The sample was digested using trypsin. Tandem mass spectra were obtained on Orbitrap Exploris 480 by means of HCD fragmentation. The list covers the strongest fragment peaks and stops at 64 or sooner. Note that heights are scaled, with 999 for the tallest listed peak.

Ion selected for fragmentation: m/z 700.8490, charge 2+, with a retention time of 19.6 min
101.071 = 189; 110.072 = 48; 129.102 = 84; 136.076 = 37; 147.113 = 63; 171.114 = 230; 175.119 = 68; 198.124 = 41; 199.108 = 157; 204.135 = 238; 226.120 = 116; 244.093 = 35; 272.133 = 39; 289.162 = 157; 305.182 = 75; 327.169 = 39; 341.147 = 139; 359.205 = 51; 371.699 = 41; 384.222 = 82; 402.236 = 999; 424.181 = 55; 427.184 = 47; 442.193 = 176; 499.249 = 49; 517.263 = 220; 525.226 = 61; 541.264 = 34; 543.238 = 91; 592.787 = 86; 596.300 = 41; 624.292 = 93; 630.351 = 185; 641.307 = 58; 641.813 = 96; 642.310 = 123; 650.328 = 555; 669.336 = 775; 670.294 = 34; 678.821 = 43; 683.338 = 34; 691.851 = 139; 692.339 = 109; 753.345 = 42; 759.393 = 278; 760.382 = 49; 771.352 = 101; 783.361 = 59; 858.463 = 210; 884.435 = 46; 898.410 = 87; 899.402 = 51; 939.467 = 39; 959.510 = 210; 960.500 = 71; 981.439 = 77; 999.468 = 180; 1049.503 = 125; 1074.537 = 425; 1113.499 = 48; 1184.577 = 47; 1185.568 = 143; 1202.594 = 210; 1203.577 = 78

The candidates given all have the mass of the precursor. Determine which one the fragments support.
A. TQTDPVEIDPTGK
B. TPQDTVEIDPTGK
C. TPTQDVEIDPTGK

Answer: B
Matching b and y ions: 14 for A, 20 for B and 16 for C.

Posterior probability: 90%
Interpreted peaks: y4+ = 402.236, y12++ = 650.328, y10+ = 1074.537, y7+ = 759.393, y2+ = 204.135, a2+ = 171.114, y5+ = 517.263, y9+ = 959.510, y11+ = 1202.594, y8+ = 858.463, imm Q = 101.071, y6+ = 630.351, b9+ = 999.468, b4+ = 442.193, b2+ = 199.108, y11-NH3+ = 1185.568, p-H2O++ = 691.851, internal-PQD = 341.147, b6+ = 642.310, internal-PQ = 226.120, p-NH3++ = 692.339, b7+ = 771.352, y12-NH3++ = 641.813, b6-H2O+ = 624.292, b5+ = 543.238, y11-H2O++ = 592.787, y1-H2O+ = 129.102, y4-H2O+ = 384.222, b9-H2O+ = 981.439, y3+ = 305.182, y1+ = 147.113, b5-H2O+ = 525.226, b4-H2O+ = 424.181, y5-H2O+ = 499.249, y11-H2O+ = 1184.577, b8+ = 884.435, b7-H2O+ = 753.345, internal-PQ-CO = 198.124, b3+ = 327.169, internal-QD = 244.093, internal-PQDTV = 541.264